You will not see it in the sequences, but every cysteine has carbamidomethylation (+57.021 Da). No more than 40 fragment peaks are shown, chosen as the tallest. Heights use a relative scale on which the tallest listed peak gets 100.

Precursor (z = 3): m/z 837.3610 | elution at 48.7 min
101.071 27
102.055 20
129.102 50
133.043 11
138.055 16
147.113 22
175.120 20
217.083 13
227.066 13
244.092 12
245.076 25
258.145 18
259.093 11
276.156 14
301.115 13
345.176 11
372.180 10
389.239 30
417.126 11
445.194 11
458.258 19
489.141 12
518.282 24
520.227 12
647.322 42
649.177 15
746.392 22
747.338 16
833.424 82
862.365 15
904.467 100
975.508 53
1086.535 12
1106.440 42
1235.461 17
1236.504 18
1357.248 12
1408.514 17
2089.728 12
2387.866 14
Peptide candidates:
1. KTDICEDEDEGDQAASVEELEK (0.99)
Formula: C100H160N26O47S
Calculated mass: 2509.0650 Da
Explained intensity: 83%
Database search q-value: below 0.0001
Source protein: Bromodomain adjacent to zinc finger domain protein 2B (BAZ2B, Q9UIF8)
Position in protein: 1328-1349
Taxon: Homo sapiens
Neutral mass: 2509.061 Da
Ion assignments: y8 (904.467) | y7 (833.424) | y9 (975.508) | y1-H2O (129.102) | b9 (1106.440) | y5 (647.322) | y3 (389.239) | immonium Q (101.071) | internal ED (245.076) | y4 (518.282) | y6 (746.392) | y1 (147.113) | immonium E (102.055) | b4 (458.258) | y2-H2O (258.145) | b10 (1235.461) | b6 (747.338) | b7 (862.365) | y2 (276.156) | internal ED-H2O (227.066) | internal GDQ (301.115) | internal TD (217.083) | y10-NH3 (1086.535) | internal DQ (244.092) | internal EE (259.093) | b3 (345.176) | internal SVEE (445.194) | immonium C(cam) (133.043) | internal DEGD (417.126)

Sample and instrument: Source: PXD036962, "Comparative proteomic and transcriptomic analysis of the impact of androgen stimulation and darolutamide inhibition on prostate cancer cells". The sample originates from Homo sapiens. The protease used was trypsin. Fragmentation: HCD; instrument: Q Exactive Plus.